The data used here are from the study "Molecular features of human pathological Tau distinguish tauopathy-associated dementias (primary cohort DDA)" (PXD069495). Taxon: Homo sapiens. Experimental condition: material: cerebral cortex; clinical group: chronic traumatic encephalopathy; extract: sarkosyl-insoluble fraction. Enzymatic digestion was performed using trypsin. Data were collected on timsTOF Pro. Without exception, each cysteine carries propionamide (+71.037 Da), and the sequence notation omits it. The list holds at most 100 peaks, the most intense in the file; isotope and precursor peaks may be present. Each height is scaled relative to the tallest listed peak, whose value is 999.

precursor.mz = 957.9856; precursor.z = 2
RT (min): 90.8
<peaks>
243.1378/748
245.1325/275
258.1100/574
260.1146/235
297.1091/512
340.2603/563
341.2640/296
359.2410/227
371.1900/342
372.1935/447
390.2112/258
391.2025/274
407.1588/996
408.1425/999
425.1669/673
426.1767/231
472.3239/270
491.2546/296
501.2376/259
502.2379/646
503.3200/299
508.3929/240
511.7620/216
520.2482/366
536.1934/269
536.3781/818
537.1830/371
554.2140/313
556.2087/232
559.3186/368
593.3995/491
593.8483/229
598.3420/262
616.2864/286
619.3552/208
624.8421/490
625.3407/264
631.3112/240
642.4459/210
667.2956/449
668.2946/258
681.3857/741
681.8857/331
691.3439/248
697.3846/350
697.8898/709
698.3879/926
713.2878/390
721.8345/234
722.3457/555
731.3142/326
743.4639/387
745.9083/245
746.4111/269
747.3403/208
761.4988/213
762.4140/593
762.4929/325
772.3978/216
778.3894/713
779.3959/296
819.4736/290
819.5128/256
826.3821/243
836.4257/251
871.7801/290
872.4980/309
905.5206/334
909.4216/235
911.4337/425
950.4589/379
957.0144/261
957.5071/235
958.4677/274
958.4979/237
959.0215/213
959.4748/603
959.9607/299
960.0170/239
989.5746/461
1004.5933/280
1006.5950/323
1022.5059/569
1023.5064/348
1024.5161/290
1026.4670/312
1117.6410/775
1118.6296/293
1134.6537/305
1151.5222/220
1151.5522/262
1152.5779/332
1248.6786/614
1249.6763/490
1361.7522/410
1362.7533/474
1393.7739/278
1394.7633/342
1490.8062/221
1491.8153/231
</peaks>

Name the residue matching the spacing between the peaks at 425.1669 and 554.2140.
Peak-to-peak difference 129.0471; matches glutamate (E), residue mass 129.0426.

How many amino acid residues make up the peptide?
18 amino acid residues.

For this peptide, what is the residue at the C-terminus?
Residue: aspartate (D).

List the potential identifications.
LILPVGPAGGNQMLEQYD, firm, 99%

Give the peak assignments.
297.1091 (y2) | 340.2603 (b3) | 341.2640 (b3 13C) | 371.1900 (int(LEQ)) | 407.1588 (y3-H2O) | 408.1425 (y3-NH3) | 425.1669 (y3) | 536.1934 (y4-H2O) | 536.3781 (b5) | 537.1830 (y4-NH3) | 554.2140 (y4) | 593.3995 (b6) | 667.2956 (y5) | 668.2946 (y5 13C) | 761.4988 (b8) | 989.5746 (b11) | 1117.6410 (b12) | 1248.6786 (b13) | 1249.6763 (b13 13C) | 1361.7522 (b14) | 1362.7533 (b14 13C) | 1490.8062 (b15) | 1491.8153 (b15 13C)

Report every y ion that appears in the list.
y2, y3, y4 and y5.

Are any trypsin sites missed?
No missed sites.

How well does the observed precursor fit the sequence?
Computed m/z 957.9851, giving +0.5 ppm error.